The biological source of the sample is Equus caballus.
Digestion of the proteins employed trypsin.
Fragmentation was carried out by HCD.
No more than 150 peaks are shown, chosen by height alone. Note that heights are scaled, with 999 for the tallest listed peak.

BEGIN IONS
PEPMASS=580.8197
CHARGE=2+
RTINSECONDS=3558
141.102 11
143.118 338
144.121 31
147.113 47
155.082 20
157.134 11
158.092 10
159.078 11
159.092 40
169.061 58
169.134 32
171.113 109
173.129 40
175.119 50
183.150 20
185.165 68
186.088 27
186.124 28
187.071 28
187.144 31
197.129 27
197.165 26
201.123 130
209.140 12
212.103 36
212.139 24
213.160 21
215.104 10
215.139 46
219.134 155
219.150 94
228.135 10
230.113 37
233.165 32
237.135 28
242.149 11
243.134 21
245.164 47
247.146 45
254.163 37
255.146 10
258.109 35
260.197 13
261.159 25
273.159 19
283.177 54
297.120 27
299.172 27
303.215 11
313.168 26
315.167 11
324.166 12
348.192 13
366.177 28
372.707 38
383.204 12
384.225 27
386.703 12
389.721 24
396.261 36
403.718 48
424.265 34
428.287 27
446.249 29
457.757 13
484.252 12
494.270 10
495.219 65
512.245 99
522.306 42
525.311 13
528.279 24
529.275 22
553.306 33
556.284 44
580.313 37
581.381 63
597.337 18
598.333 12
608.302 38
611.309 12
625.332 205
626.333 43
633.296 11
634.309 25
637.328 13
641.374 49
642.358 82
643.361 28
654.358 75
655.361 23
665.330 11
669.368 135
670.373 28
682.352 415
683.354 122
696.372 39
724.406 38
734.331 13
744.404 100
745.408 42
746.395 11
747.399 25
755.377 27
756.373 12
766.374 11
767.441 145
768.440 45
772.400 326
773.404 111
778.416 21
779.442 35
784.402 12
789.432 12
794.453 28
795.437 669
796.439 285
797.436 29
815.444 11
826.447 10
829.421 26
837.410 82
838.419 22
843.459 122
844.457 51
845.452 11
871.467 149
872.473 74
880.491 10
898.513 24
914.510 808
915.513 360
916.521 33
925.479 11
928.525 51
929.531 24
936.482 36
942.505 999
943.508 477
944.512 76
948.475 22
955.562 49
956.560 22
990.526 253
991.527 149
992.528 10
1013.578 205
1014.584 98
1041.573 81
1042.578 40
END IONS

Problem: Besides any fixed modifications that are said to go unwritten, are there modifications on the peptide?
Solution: Nope.

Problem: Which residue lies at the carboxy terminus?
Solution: T, threonine.

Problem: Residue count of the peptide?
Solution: A total of 10 residues.

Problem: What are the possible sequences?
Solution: AVPREELFVT
Chance of being right: 0.99
Next best: n/a

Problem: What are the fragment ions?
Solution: 143.118 [a2]; 144.121 [a2 M+1]; 171.113 [b2]; 201.123 [y2-H2O]; 219.134 [y2]; 348.192 [y3-H2O]; 383.204 [int PRE]; 424.265 [b4]; 512.245 [int PREE]; 525.311 [a5]; 528.279 [int REEL]; 553.306 [b5]; 625.332 [int PREEL]; 626.333 [int PREEL M+1]; 654.358 [a6]; 655.361 [a6 M+1]; 665.330 [b6-NH3]; 682.352 [b6]; 683.354 [b6 M+1]; 767.441 [a7]; 768.440 [a7 M+1]; 772.400 [int PREELF]; 773.404 [int PREELF M+1]; 778.416 [b7-NH3]; 795.437 [b7]; 796.439 [b7 M+1]; 797.436 [b7 M+2]; 914.510 [a8]; 915.513 [a8 M+1]; 916.521 [a8 M+2]; 925.479 [b8-NH3]; 942.505 [b8]; 943.508 [b8 M+1]; 944.512 [b8 M+2]; 990.526 [y8]; 991.527 [y8 M+1]; 992.528 [y8 M+2]; 1013.578 [a9]; 1014.584 [a9 M+1]; 1041.573 [b9]; 1042.578 [b9 M+1]